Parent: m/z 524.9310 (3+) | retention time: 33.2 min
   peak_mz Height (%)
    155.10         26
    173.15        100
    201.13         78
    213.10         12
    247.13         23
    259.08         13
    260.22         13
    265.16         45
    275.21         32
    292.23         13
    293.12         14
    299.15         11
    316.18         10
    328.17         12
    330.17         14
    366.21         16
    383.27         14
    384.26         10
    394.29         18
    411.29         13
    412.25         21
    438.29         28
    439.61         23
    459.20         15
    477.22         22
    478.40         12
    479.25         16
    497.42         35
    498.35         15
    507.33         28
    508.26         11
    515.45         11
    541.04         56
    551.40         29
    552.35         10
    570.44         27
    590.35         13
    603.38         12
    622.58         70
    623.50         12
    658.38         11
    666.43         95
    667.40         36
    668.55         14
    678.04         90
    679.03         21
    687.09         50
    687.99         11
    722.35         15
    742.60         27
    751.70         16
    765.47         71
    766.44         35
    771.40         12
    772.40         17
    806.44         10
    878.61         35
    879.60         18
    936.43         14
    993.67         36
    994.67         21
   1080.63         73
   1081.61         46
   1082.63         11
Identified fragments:
275.21: y2 +KK
438.29: y3 +Y
551.40: y4 +L
666.43: y5 +D
765.47: y6 +V
383.27: y6++
878.61: y7 +L
993.67: y8 +D
497.42: y8++
1080.63: y9 +S
541.04: y9++
622.58: y10++ +Y
687.09: y11++ +E
751.70: y12++ +E
201.13: b2 +AE
330.17: b3 +E
742.60: y12-H2O++
173.15: a2
552.35: y4 M+1
667.40: y5 M+1
766.44: y6 M+1
879.60: y7 M+1
994.67: y8 M+1
1081.61: y9 M+1
Assignment: AEEYSDLVDLYKK
How sure: 99%
Modified residues: none
Chemical formula: C71H109N15O25
Mass error: -0.5 ppm
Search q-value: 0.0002
Measured neutral mass: 1571.771 Da
Order taken from the database: none

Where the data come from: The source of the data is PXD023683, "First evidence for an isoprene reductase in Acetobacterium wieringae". The sample: organism: enrichment culture (Acetobacterium wieringae and Comamonas sp.); material: cells; medium: H2/bicarbonate minimal medium; treatment: no isoprene; time: 10 days. Peptides were produced with trypsin as the protease. Fragment spectra were generated by HCD and measured on Orbitrap Fusion Lumos. Fragment tolerance: 0.5 m/z.